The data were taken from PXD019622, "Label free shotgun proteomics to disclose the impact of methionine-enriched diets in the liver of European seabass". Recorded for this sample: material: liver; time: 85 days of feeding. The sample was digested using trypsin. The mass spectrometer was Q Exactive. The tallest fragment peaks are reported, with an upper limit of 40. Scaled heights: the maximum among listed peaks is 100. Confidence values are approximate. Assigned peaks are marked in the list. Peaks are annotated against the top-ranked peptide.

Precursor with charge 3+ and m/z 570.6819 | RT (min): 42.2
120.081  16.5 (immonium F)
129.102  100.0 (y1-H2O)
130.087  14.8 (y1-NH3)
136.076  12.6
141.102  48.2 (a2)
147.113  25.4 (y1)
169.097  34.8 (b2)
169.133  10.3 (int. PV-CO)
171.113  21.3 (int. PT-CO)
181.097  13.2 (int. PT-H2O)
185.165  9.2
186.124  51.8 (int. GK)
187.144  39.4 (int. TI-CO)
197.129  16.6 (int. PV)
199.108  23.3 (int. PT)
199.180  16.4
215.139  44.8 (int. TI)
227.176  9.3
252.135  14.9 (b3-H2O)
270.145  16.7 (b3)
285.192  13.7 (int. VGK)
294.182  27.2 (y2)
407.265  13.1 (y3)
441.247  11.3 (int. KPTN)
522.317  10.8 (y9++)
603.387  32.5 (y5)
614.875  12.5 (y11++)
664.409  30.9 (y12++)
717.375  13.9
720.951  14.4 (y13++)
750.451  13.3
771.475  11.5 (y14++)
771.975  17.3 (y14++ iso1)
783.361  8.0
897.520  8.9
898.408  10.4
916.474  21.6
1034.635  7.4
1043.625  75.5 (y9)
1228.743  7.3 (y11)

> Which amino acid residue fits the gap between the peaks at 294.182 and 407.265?
Delta = 113.083; match: leucine or isoleucine (L/I) (residue mass 113.084).

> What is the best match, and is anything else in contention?
APTIVGKPTNKPVLFK (prob. 0.99)

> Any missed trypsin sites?
The peptide contains none.

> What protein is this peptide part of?
Dolichyl-diphosphooligosaccharide--protein glycosyltransferase 48 kDa subunit (A0A8C4GMC9), residues 190 to 205 (other genes whose proteins hold it: 3).

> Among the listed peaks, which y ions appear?
y1, y2, y3, y5, y9, y11, y12, y13 and y14.